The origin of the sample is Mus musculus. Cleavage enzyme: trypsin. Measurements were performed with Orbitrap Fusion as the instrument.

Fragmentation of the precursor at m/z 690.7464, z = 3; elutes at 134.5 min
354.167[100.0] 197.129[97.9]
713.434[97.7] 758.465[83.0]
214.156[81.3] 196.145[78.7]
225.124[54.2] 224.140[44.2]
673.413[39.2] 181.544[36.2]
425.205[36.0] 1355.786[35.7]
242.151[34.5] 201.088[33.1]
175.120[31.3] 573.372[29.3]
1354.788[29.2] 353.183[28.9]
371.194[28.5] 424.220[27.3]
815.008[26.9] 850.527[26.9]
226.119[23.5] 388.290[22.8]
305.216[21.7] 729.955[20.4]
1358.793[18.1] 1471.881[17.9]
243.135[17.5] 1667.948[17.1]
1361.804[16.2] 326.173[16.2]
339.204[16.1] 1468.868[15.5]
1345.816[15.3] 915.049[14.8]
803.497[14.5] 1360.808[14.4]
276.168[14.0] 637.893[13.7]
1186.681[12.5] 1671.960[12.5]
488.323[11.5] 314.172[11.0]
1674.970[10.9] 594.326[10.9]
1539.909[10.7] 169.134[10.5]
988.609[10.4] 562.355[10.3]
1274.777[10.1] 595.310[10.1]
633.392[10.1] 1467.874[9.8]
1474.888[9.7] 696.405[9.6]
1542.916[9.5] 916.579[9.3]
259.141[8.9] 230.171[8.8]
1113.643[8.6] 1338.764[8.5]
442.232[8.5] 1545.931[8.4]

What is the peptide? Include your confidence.
QLEALGLAEK[TMTpro]PQLVTR
Confidence: high

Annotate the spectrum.
175.120 y1, 201.088 internal-EA, 214.156 a2, 224.140 b2-18, 225.124 b2-17, 226.119 internal-PQ, 242.151 b2, 243.135 internal-LE, 259.141 y2-17, 276.168 y2, 305.216 tag ion, 314.172 internal-LEA, 339.204 internal-PQL, 353.183 b3-18, 354.167 b3-17, 371.194 b3, 424.220 b4-18, 425.205 b4-17, 442.232 b4, 488.323 y4, 562.355 internal-EK[TMTpro], 573.372 y7^2, 594.326 b6-18, 595.310 b6-17, 633.392 internal-AEK[TMTpro], 637.893 y8^2, 673.413 y9^2, 696.405 y6-17, 713.434 y6, 729.955 y10^2, 758.465 y11^2, 815.008 y12^2, 850.527 y13^2, 915.049 y14^2, 1274.777 y8, 1345.816 y9